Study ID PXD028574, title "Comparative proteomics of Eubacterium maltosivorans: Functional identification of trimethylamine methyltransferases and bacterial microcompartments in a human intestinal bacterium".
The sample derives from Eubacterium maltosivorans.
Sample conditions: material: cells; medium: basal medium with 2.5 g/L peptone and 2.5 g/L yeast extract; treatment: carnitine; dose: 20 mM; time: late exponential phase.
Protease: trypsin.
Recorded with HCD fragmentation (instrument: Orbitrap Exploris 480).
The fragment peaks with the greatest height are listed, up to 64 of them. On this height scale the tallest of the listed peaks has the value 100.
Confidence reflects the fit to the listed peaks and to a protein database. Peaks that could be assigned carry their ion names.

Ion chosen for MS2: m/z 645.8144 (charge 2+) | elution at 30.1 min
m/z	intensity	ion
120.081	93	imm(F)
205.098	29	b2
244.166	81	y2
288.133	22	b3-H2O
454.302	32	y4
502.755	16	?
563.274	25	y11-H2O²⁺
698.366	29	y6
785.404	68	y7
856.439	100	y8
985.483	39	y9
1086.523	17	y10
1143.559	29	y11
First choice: FGTEASDEPLPK
Reliability: confident, 99%
Next best: n/a
Modifications: none; Formula: C57H87N13O21; Theoretical neutral mass: 1289.6139 Da; Matched intensity: 97%; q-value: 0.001; Observed mass: 1289.614 Da; Stretches of unproven order: D7-E8, P9-L10, P11-K12